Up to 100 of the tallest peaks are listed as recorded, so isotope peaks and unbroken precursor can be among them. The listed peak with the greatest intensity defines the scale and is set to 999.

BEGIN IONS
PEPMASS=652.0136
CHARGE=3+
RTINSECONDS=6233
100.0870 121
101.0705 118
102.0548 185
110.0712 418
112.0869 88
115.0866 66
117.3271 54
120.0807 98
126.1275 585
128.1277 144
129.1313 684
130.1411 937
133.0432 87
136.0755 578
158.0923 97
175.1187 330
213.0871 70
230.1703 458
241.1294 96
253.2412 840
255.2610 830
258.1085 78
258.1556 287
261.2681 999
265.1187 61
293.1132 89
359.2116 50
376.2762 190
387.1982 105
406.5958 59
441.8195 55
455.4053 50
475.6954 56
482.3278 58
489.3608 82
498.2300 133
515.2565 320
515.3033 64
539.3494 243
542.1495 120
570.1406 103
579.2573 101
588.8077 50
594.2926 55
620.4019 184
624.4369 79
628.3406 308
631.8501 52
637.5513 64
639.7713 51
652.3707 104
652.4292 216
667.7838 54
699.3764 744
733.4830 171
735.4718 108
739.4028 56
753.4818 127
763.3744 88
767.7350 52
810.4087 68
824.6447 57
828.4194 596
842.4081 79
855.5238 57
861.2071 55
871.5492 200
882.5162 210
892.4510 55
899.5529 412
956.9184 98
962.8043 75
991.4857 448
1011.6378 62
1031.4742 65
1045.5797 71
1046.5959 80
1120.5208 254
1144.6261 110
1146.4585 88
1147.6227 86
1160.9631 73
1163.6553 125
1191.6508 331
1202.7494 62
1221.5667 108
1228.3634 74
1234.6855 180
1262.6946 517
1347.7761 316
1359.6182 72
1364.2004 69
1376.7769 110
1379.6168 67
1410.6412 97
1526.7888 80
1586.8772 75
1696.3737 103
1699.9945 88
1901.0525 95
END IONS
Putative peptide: (tmt)-RLGLTEYEAIQEM(ox)R [90%]
Molecular formula: C81[13C]4H141N22[15N]O27S
Calculated monoisotopic mass: 1953.0193 Da
Precursor error: -0.1 ppm
Explained intensity: 52%
Bond coverage: 5 of 13
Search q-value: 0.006
Protein: Creatine kinase (MGAL_10B039074, A0A8B6G3F1)
Location: 326-339
Species: Mytilus galloprovincialis
Stretches of unproven order: R1-E6, Y7-E8, Q11-M13
Peaks accounted for:
  101.0705 immonium Q
  102.0548 immonium E
  112.0869 immonium R-NH3
  126.1275 reporter
  128.1277 reporter
  129.1313 reporter
  130.1411 reporter
  136.0755 immonium Y
  158.0923 y1-NH3
  175.1187 y1
  230.1703 tag ion
  258.1556 y2-CH4SO
  387.1982 y3-CH4SO
  482.3278 b2-NH3
  515.2565 y4-CH4SO
  539.3494 b3-NH3
  579.2573 y4
  628.3406 y5-CH4SO
  631.8501 b9(2+)
  699.3764 y6-CH4SO
  753.4818 b5-NH3
  763.3744 y6
  828.4194 y7-CH4SO
  882.5162 b6-NH3
  899.5529 b6
  991.4857 y8-CH4SO
  1045.5797 b7-NH3
  1120.5208 y9-CH4SO
  1163.6553 a8
  1191.6508 b8
  1221.5667 y10-CH4SO
  1262.6946 b9

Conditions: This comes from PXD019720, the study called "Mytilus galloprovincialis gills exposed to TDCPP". Species of origin: Mytilus galloprovincialis. Experimental condition: run type: fraction series; material: gills; mixed conditions: control, solvent control (acetone) and TDCPP 10 µg/L at 7 and 28 days; extract: high pH reversed-phase peptide fraction; fraction: fraction 4. The digestion used trypsin. Note that the instrument was LTQ Orbitrap Elite.